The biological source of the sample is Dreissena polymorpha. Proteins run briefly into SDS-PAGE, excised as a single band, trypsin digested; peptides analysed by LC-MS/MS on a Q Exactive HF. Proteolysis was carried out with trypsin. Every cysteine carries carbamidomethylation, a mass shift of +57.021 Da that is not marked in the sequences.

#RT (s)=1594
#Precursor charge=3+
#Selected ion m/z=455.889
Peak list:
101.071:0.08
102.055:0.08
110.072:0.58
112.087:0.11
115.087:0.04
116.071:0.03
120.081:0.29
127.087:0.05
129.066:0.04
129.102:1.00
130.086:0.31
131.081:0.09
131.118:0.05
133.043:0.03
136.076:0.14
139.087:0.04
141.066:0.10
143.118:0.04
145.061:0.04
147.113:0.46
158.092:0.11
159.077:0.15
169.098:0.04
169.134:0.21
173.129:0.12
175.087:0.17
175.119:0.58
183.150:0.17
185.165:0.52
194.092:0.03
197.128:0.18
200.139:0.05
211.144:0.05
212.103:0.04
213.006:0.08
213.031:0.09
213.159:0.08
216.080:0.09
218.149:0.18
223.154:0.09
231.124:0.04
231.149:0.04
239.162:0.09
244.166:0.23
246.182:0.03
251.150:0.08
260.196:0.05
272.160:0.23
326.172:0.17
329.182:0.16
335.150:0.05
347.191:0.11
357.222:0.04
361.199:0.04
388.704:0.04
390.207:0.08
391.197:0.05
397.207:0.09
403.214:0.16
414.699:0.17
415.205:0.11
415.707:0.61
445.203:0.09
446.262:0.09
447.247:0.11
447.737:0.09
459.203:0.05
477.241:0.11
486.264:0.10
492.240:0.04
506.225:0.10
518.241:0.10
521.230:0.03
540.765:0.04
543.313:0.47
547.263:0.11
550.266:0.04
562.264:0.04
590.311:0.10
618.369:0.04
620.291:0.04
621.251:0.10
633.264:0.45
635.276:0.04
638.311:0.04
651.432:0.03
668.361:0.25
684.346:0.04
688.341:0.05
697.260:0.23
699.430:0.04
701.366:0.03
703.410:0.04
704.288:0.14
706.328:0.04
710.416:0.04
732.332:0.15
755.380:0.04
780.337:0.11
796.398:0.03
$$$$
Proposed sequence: KFDDDTTPVEAK (secure)
Chemical formula: C59H92N14O23
Matched intensity: 31%
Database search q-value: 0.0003
Neutral mass: 1364.645 Da
Interpreted peaks: 129.10 -> y1-H2O, 543.31 -> y5, 147.11 -> y1, 130.09 -> y1-NH3, 120.08 -> imm(F), 272.16 -> y5++, 218.15 -> y2, 326.17 -> PVE internal, 329.18 -> y3-H2O, 704.29 -> b6-H2O, 347.19 -> y3, 621.25 -> b5, 506.23 -> b4, 397.21 -> PVEA internal, 446.26 -> y4, 102.06 -> imm(E), 200.14 -> y2-H2O, 391.20 -> b3